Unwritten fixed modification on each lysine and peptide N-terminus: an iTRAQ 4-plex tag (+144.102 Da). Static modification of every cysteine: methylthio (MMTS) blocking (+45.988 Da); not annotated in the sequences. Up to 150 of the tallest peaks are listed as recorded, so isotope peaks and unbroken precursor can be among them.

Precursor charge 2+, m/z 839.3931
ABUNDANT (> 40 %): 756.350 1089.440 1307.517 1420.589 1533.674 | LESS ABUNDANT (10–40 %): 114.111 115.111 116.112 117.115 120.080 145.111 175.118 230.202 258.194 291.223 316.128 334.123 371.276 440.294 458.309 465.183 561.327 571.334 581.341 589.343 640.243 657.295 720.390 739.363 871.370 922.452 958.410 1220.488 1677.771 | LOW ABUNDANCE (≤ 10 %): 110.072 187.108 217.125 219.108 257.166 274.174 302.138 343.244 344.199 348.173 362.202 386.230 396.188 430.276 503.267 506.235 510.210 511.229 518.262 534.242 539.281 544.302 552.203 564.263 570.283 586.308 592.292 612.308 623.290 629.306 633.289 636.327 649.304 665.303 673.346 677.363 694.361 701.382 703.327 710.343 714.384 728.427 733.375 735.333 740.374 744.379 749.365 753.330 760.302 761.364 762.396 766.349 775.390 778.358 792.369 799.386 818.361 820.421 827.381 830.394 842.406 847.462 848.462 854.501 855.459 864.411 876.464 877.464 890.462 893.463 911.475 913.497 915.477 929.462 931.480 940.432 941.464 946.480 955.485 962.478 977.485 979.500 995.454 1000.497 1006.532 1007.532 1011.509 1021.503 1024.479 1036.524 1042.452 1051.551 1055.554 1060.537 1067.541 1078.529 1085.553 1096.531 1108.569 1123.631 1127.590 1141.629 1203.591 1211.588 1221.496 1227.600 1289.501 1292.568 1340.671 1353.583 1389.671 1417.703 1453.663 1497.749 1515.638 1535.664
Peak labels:
y1 +R: 175.12
y4 +CSV: 510.21
y5 +F: 657.30
y6 +V: 756.35
y7 +D: 871.37
y8 +S: 958.41
y9 +M: 1089.44
y10 +M: 1220.49
y11 +S: 1307.52
y12 +I: 1420.59
b1 +L: 258.19
b2 +I: 371.28
b3 +S: 458.31
b4 +M: 589.34
b5 +M: 720.39
b7 +SD: 922.45
b8 +V: 1021.50
y3-NH3: 344.20
y5-NH3: 640.24
y11-H2O: 1289.50
b3-H2O: 440.29
b4-H2O: 571.33
a1: 230.20
precursor-H2O++: 830.39
internal SV: 187.11
imm F: 120.08
cleaved tag: 145.11
reporter ion: 114.11
reporter ion: 115.11
reporter ion: 116.11
reporter ion: 117.12
y10 iso1: 1221.50
Rank 1: LISMMSDVFCSVR
Assignment confidence: 99%
Modified residues: only the fixed ones | Monoisotopic mass: 1676.7880 Da | Error: -9.7 ppm | Intensity explained: 46% | Cleavages seen: 10 of 12 | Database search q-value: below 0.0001 | From protein: ArsR family transcriptional regulator (DN052_08400, A0A2W1K384) | Protein positions: 88-100 | Order not fixed by the main ion series: C10-V12

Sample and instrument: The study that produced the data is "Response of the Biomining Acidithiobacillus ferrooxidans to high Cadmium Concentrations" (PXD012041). The analysed material came from Acidithiobacillus ferrooxidans ATCC 53993. The study asks how the biomining acidophile Acidithiobacillus ferrooxidans ATCC 53993 copes with high cadmium concentrations. Cells grown without cadmium, cells adapted to 100 mM CdSO4 and cells given a 60 min shock in 75 mM CdSO4 were compared by iTRAQ 4-plex quantitative proteomics. The three labelled samples were pooled into one mix, which was injected three times as technical replicates. Experimental condition: strain: ATCC 53993; material: cells; itraq mix: control (114), adapted to 100 mM CdSO4 (115), 60 min shock in 75 mM CdSO4 (116). The protease used was trypsin. Instrument of acquisition: TripleTOF 5600.